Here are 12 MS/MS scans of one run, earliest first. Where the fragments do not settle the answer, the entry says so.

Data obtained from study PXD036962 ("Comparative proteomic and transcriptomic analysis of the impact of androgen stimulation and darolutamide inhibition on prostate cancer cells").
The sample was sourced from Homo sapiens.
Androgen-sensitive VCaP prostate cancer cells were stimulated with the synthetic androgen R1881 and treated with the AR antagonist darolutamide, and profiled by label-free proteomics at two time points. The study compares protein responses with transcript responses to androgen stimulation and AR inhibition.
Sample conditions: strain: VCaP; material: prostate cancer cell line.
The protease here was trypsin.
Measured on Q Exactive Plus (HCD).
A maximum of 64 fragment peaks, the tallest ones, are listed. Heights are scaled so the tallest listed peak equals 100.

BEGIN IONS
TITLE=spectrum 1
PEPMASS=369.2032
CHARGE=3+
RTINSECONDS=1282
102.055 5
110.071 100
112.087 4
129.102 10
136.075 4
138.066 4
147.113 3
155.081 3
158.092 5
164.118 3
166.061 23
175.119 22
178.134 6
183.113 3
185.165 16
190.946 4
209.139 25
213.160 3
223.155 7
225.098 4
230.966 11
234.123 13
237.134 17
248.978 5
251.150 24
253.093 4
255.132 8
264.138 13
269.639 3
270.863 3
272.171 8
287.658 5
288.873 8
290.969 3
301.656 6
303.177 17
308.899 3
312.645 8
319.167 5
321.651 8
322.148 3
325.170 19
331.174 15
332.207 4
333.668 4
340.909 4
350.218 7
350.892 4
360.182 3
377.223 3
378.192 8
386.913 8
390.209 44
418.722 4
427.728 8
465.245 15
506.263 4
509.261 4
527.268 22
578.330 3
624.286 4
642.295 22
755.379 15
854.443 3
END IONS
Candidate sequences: none found
A peptide near this m/z would explain some peaks: IHVIDHSGAR, 3+, precursor 368.87. Ions: y1 (175.119); b2 (251.150); y3 (303.177); b3 (350.218); y4 (390.209); y5 (527.268); b5 (578.330); y6 (642.295); y7 (755.379); y8 (854.443)

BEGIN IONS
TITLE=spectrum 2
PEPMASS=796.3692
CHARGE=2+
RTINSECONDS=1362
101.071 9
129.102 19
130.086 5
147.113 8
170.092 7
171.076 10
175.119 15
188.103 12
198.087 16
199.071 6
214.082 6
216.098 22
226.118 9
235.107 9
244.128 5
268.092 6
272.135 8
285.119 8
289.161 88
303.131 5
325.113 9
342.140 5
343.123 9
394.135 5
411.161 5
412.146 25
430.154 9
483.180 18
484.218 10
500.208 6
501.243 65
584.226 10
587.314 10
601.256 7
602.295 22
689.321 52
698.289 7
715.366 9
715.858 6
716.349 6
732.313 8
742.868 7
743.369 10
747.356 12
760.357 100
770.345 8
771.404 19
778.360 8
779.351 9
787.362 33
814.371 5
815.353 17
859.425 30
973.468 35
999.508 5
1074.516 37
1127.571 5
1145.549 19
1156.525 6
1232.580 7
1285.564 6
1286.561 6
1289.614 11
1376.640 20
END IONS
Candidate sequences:
- QSSGSATNVASTPDNR: confident
Theoretical neutral mass: 1590.7234 Da; Cleavages seen: 12 of 15
Assigned peaks: y7 (760.357); y2 (289.161); y4 (501.243); y6 (689.321); y10 (1074.516); y9 (973.468); p-H2O^2 (787.362); y8 (859.425); b2 (216.098); y14 (1376.640); y11 (1145.549); b9-NH3 (815.353); b2-H2O (198.087); y1 (175.119); a2 (188.103); y13 (1289.614); y4-NH3 (484.218); b5-NH3 (430.154); a1 (101.071); b4-NH3 (343.123); b3-H2O (285.119); y2-NH3 (272.135); y12 (1232.580); b7-H2O (601.256); b6-H2O (500.208); b2-NH3 (199.071); b14-H2O+i (1286.561); b14-H2O (1285.564); b4-H2O (342.140); b9-H2O (814.371); b3 (303.131)

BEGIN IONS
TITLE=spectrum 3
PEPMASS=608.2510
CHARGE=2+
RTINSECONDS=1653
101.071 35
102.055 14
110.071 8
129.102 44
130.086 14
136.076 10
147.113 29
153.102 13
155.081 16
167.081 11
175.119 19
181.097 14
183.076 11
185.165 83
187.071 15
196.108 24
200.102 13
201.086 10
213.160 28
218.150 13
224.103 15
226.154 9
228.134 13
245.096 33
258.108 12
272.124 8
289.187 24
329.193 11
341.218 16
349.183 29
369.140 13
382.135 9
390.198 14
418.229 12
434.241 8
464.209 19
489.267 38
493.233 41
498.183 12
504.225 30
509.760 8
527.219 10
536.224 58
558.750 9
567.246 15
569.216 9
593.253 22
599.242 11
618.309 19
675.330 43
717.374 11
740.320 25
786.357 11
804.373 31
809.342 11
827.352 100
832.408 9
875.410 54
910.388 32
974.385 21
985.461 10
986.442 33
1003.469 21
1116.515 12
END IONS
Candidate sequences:
- GSPM[Oxidation]SFEDSSR: confident
Theoretical neutral mass: 1214.4874 Da; Cleavages seen: 8 of 10
Assigned peaks: y7 (827.352); y9^2 (536.224); y8-CH4SO (910.388); y9-CH4SO^2 (504.225); y3 (349.183); y6 (740.320); y5 (593.253); y8 (974.385); y1 (175.119); y4 (464.209); b3-H2O (224.103); imm. E (102.055); y7-H2O (809.342); p-H2O^2 (599.242); y9-H2O^2 (527.219)
Likely co-fragmented peptide: IVQAEGEAEAAK, 2+, precursor 608.31. Ions: y1 (147.113); b2 (213.160); y2 (218.150); y3 (289.187); b3 (341.218); y4 (418.229); y5 (489.267); y6 (618.309); y7 (675.330); y8 (804.373); y9 (875.410); y10 (1003.469)

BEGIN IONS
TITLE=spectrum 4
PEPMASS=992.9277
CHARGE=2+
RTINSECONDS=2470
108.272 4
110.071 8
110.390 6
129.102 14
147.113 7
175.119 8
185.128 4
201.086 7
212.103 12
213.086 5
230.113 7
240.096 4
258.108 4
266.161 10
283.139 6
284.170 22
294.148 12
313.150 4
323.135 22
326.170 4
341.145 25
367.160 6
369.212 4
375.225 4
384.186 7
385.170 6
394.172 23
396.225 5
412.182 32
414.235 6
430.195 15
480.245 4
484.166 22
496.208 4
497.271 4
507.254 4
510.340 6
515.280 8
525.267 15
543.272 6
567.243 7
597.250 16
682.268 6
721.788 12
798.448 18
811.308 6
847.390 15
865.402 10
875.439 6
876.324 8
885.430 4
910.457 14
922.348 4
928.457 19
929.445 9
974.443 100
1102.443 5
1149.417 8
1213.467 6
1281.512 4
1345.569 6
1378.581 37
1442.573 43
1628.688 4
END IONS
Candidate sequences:
- EAGTALPDQYQEDASDM[Oxidation]K: confident
Theoretical neutral mass: 1983.8368 Da; Cleavages seen: 11 of 17
Assigned peaks: y12 (1442.573); y12-CH4SO (1378.581); b5-H2O (412.182); b4-H2O (341.145); b6-H2O (525.267); b5 (430.195); y1-H2O (129.102); y2 (294.148); y12^2 (721.788); b9-H2O (865.402); a6 (515.280); b2 (201.086); a3 (230.113); y1 (147.113); y5 (567.243); y6 (682.268); y7 (811.308); y10-NH3 (1213.467); b6 (543.272); y9 (1102.443); y11-CH4SO (1281.512); b3-H2O (240.096); y8-NH3 (922.348); b3 (258.108); y4 (496.208); int LPD (326.170)

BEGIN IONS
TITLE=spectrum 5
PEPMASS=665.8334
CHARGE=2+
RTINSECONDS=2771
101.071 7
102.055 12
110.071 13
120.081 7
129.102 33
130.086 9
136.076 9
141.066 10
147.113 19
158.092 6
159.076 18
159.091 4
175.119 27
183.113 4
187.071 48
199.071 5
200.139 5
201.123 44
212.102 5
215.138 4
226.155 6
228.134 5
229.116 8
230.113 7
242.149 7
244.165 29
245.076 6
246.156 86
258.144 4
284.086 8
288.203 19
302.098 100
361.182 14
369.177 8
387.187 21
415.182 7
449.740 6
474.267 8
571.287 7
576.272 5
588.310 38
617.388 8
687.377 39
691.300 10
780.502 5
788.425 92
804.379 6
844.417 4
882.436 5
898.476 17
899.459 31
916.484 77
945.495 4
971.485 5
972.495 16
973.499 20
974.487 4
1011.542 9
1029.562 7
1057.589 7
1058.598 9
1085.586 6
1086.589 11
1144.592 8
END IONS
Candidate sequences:
- GEDIQTVNIDAR: confident
Theoretical neutral mass: 1329.6525 Da; Cleavages seen: 10 of 11
Assigned peaks: b3 (302.098); y7 (788.425); y2 (246.156); y8 (916.484); b2 (187.071); int TV (201.123); y6 (687.377); y5 (588.310); y8-NH3 (899.459); y1 (175.119); a4 (387.187); a2 (159.076); y8-H2O (898.476); y3 (361.182); imm. E (102.055); b3-H2O (284.086); int DI (229.116); y4 (474.267); y10 (1144.592); int QT (230.113); y5-NH3 (571.287); y9 (1029.562); imm. Q (101.071); b4 (415.182); int IQ (242.149); y1-NH3 (158.092); y8-H2O^2 (449.740); int ED (245.076); int NI (228.134); int QT-H2O (212.102); int NI-CO (200.139); int TV-H2O (183.113)

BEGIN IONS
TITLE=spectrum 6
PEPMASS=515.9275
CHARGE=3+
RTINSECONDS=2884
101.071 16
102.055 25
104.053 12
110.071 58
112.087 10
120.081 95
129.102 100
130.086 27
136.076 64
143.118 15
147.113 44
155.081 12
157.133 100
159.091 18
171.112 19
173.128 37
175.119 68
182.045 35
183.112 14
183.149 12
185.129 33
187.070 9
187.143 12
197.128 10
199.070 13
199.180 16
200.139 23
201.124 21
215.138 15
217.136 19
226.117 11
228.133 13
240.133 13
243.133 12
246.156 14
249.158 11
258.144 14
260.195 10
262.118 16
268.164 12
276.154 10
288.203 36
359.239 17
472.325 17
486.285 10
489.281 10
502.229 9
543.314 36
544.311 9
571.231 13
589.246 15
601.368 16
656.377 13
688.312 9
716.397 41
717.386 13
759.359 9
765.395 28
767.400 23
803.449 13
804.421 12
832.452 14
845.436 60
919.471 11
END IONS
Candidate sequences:
- KDDETVDSLGPLEK: fairly confident
Theoretical neutral mass: 1544.7570 Da; Cleavages seen: 6 of 13
Assigned peaks: y1-H2O (129.102); y1 (147.113); y5 (543.314); y1-NH3 (130.086); imm. E (102.055); b5 (589.246); y2-H2O (258.144); b5-H2O (571.231); b2-H2O (226.117); y2 (276.154); y4 (486.285); b6 (688.312); b9^2 (502.229)

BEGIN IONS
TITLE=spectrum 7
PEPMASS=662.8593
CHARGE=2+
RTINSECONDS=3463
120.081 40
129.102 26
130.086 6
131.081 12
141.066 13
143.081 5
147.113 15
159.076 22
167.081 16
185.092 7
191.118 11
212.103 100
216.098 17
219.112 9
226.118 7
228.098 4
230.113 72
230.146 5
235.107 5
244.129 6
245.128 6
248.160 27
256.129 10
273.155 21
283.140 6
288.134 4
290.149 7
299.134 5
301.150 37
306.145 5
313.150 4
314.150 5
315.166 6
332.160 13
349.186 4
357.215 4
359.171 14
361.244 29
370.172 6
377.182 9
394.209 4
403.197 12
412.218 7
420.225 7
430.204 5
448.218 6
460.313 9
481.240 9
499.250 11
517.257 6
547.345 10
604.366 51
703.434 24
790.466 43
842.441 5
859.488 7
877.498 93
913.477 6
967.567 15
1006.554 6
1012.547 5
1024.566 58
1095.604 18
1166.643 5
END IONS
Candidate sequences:
- ASAAFSSVGSVITK: confident
Theoretical neutral mass: 1323.7034 Da; Cleavages seen: 12 of 13
Assigned peaks: b3-H2O (212.103); y9 (877.498); b3 (230.113); y10 (1024.566); y6 (604.366); y8 (790.466); imm. F (120.081); b4 (301.150); y3 (361.244); y2 (248.160); y1-H2O (129.102); y7 (703.434); b2 (159.076); a4 (273.155); y11 (1095.604); y1 (147.113); b2-H2O (141.066); a2 (131.081); int AF-CO (191.118); y5 (547.345); int AF (219.112); int SAAF (377.182); y4 (460.313); y9-H2O (859.488); a5 (420.225); int AAF (290.149); int SVG-H2O (226.118); y1-NH3 (130.086); b4-H2O (283.140); b5 (448.218); y10-H2O (1006.554); int SVG (244.129); int AFS (306.145); int AA (143.081); y2-H2O (230.146); int FS (235.107); b5-H2O (430.204); y12 (1166.643); int GSVI (357.215); int AFS-H2O (288.134)
Likely co-fragmented peptide: SQVVAGTNYFIK, 2+, precursor 663.86. Ions: b2 (216.098); b3 (315.166); y7 (842.441); y8 (913.477); y9 (1012.547)

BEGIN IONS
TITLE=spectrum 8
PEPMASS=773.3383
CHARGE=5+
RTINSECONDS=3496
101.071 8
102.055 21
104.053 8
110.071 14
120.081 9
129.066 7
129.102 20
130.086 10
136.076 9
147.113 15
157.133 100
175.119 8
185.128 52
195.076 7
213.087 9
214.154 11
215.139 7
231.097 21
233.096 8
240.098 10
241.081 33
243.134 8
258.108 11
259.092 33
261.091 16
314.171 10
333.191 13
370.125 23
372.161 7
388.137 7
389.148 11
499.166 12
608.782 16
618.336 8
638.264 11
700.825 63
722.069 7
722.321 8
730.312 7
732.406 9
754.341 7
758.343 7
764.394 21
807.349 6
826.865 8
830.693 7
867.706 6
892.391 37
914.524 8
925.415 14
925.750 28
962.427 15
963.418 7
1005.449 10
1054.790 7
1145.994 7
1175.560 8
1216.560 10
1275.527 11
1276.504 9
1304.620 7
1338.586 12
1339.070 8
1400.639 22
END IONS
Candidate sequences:
- ALEEEEMEQVGQAEHLEEEHDPSPEEQDREWK: fairly confident
Theoretical neutral mass: 3861.6548 Da; Cleavages seen: 13 of 31
Assigned peaks: a2 (157.133); y11^2 (700.825); b2 (185.128); y22^3 (892.391); int EE (259.092); int EE-H2O (241.081); y23^3+i (925.750); int EEE-H2O (370.125); y11 (1400.639); int EE-CO (231.097); imm. E (102.055); y1-H2O (129.102); y9^2 (608.782); int EM (261.091); y1 (147.113); y23^3 (925.415); imm. H (110.071); y2 (333.191); int EQ (258.108); int MEQ (389.148); b3 (314.171); int EQ-H2O (240.098); y1-NH3 (130.086); y9 (1216.560); int DP (213.087); imm. M (104.053); y13^2 (826.865); int EM-CO (233.096); imm. Q (101.071); int LE (243.134); y4 (618.336); int EEE (388.137); y12^2 (758.343); y26^3 (1054.790); int LE-CO (215.139); y20^3 (830.693)

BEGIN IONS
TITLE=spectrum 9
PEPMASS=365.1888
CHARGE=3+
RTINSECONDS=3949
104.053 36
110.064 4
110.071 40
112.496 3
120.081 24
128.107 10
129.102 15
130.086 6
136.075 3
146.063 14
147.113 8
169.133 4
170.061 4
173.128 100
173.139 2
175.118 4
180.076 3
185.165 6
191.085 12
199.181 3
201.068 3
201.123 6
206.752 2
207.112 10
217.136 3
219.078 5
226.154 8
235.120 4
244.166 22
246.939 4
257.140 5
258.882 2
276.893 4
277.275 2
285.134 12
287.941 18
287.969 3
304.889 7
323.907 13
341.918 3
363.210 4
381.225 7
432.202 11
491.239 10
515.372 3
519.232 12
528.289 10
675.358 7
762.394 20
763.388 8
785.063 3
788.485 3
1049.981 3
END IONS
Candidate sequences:
- SIMSFFHPK: confident
Theoretical neutral mass: 1092.5426 Da; Cleavages seen: 7 of 8
Assigned peaks: a2 (173.128); imm. H (110.071); imm. M (104.053); imm. F (120.081); y2 (244.166); y6 (762.394); y1-H2O (129.102); int MS-CO (191.085); int FH (285.134); int SFFH (519.232); int FFH (432.202); y4 (528.289); y1 (147.113); y2-H2O (226.154); y5 (675.358); y3 (381.225); b2 (201.123); y1-NH3 (130.086); int MS (219.078); int FH-CO (257.140); int HP (235.120); int MS-H2O (201.068)

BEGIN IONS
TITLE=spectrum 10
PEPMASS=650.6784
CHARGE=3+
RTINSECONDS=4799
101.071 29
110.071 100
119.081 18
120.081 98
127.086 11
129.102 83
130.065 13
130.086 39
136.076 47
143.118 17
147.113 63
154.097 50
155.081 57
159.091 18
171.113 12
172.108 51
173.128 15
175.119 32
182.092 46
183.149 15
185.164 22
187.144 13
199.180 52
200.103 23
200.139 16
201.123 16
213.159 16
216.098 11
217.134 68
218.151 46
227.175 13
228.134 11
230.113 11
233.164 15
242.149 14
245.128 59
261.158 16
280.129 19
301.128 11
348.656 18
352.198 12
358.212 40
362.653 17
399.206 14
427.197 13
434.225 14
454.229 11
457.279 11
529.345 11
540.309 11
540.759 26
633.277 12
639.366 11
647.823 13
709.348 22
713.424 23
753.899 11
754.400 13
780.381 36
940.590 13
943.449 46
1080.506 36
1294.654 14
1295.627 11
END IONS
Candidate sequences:
- QAPFLVTLHYAFQTDAK: confident
Theoretical neutral mass: 1949.0047 Da; Cleavages seen: 10 of 16
Assigned peaks: imm. H (110.071); imm. F (120.081); y1-H2O (129.102); int PF-CO (217.134); y1 (147.113); int PF (245.128); a2 (172.108); imm. Y (136.076); y2 (218.151); b2-H2O (182.092); y8 (943.449); int PFL (358.212); y1-NH3 (130.086); y7 (780.381); y9 (1080.506); a1 (101.071); y9^2 (540.759); b2 (200.103); y6 (709.348); int LV-CO (185.164); b3-NH3 (280.129); int FL (261.158); y2-H2O (200.139); int LV (213.159); y2-NH3 (201.123); int FL-CO (233.164); y4 (434.225); y11 (1294.654); b4-NH3 (427.197); y11^2 (647.823); y13^2+i (754.400); int TLH (352.198); y13^2 (753.899); int QT (230.113); int HY (301.128); int PFLV (457.279)

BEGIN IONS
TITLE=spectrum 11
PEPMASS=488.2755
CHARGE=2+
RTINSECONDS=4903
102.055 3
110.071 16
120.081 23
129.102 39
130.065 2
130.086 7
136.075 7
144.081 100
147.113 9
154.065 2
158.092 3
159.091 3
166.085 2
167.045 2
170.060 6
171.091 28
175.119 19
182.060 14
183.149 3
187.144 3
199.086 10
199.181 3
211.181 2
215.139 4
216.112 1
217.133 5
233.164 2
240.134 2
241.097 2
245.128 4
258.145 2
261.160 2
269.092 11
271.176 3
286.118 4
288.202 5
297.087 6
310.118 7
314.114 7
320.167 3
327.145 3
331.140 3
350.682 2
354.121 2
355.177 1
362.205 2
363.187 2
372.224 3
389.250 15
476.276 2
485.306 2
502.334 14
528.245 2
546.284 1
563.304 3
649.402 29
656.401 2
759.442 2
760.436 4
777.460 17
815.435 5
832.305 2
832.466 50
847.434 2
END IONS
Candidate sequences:
- KFSHSTLR: fairly confident
Theoretical neutral mass: 974.5298 Da; Cleavages seen: 5 of 7
Assigned peaks: imm. F (120.081); y1 (175.119); imm. H (110.071); y3 (389.250); y2 (288.202); y1-NH3 (158.092); y3-NH3 (372.224); y2-NH3 (271.176); y7 (847.434); y4 (476.276)

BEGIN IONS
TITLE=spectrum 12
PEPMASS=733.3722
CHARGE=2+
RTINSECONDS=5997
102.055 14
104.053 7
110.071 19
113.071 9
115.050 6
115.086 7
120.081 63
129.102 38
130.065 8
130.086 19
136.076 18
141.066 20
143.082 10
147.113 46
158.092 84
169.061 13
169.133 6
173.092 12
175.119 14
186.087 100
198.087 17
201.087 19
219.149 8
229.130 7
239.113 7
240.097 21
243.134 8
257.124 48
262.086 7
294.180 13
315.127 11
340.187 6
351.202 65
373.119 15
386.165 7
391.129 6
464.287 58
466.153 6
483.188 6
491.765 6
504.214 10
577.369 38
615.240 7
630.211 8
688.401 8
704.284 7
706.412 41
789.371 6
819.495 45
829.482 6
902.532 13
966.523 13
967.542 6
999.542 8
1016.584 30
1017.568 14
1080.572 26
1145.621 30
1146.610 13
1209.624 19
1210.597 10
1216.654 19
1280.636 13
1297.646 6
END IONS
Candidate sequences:
- NAAENM[Oxidation]LEILGFK: confident
Theoretical neutral mass: 1464.7283 Da; Cleavages seen: 11 of 12
Assigned peaks: b2 (186.087); a2 (158.092); y3 (351.202); imm. F (120.081); y4 (464.287); b3 (257.124); y1 (147.113); y7 (819.495); y6 (706.412); y5 (577.369); y1-H2O (129.102); y10-CH4SO (1145.621); y9 (1080.572); b3-NH3 (240.097); y10 (1209.624); y11-CH4SO (1216.654); int AE (201.087); y1-NH3 (130.086); int ENM[Oxidation]-H2O (373.119); imm. E (102.055); y8-CH4SO (902.532); b2-NH3 (169.061); y8 (966.523); y2 (294.180); int AE-CO (173.092); int AEN (315.127); int ENM[Oxidation]L (504.214); int AA (143.082); int LE (243.134); b6-NH3 (630.211); y6-H2O (688.401); b3-H2O (239.113); a3 (229.130); imm. M (104.053); int AA-CO (115.086); int NM[Oxidation] (262.086); b4 (386.165); int ENM[Oxidation] (391.129)